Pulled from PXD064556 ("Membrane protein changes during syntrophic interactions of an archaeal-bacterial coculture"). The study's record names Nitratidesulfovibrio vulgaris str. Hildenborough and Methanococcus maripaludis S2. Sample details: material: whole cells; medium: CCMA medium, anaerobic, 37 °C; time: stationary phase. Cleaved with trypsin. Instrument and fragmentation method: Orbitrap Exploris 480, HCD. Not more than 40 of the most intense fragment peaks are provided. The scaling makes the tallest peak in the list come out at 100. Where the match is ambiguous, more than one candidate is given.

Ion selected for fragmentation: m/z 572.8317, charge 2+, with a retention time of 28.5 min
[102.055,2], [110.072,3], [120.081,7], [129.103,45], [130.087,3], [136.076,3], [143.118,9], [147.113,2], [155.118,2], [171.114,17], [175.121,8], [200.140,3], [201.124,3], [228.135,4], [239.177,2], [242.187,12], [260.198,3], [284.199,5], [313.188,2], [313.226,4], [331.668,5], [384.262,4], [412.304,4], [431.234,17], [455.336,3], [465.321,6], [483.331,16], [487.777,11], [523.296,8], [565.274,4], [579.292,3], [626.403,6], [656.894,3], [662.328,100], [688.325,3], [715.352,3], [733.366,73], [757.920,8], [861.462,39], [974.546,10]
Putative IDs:
- VAIKAPGFGER (very high, 99%)
PTMs: none
Monoisotopic mass: 1143.6400 Da
Mass error: +7.7 ppm
Share of listed intensity explained: 79%
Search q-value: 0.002
Protein match: Chaperonin GroEL (groEL, Q72AL6)
Residues: 274-284
Measured neutral mass: 1143.649 Da
Specificity: one end was not made by the enzyme
Annotation: 662.328 -> y6+, 733.366 -> y7+, 861.462 -> y8+, 171.114 -> b2+, 431.234 -> y8++, 483.331 -> b5+, 242.187 -> internal-IK, 487.777 -> y9++, 974.546 -> y9+, 143.118 -> a2+, 175.121 -> y1+, 523.296 -> y10++, 120.081 -> imm F, 465.321 -> b5-H2O+, 331.668 -> y6++, 284.199 -> b3+, 384.262 -> internal-AIKA, 313.226 -> internal-AIK, 565.274 -> y5+, 200.140 -> internal-KA, 455.336 -> a5+, 715.352 -> y7-H2O+, 102.055 -> imm E